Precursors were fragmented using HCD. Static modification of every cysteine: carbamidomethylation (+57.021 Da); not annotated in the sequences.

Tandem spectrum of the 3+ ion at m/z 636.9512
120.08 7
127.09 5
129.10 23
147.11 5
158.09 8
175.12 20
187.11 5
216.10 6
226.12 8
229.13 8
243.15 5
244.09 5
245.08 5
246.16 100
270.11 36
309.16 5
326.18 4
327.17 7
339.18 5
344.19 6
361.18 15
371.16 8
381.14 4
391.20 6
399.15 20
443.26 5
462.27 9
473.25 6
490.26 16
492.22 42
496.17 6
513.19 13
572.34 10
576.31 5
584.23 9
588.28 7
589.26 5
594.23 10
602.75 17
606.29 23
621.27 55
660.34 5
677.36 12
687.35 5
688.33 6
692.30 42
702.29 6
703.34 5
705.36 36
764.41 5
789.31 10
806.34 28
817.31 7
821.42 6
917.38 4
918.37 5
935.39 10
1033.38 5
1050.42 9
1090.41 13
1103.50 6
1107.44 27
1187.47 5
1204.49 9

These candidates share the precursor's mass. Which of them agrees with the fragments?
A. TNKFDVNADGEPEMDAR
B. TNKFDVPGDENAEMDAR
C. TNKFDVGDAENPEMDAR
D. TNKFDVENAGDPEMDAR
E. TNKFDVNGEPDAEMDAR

B. Matched b and y ions: 11 for A, 17 for B, 11 for C, 11 for D and 12 for E.

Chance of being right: 99%
Assignments: 246.16 = y2; 621.27 = y5; 692.30 = y6; 492.22 = y4; 705.36 = b6; 270.11 = PGD internal; 806.34 = y7; 1107.44 = y10; 606.29 = b5; 175.12 = y1; 399.15 = PGDE internal; 602.75 = y11^2; 490.26 = KFDV internal; 361.18 = y3; 513.19 = PGDEN internal; 1090.41 = y10-NH3; 677.36 = a6; 935.39 = y8; 594.23 = y11-NH3^2; 789.31 = y7-NH3; 1204.49 = y11; 584.23 = PGDENA internal; 1050.42 = y9; 229.13 = y2-NH3; 158.09 = y1-NH3; 327.17 = b3-NH3; 120.08 = immonium F; 588.28 = b5-H2O; 1103.50 = b10; 688.33 = b6-NH3; 344.19 = b3; 473.25 = b4-H2O; 216.10 = b2; 391.20 = KFD internal; 918.37 = y8-NH3; 589.26 = b5-NH3; 245.08 = DE internal; 243.15 = NK internal; 1033.38 = y9-NH3; 244.09 = EN internal; 687.35 = b6-H2O; 1187.47 = y11-NH3; 326.18 = b3-H2O; 917.38 = y8-H2O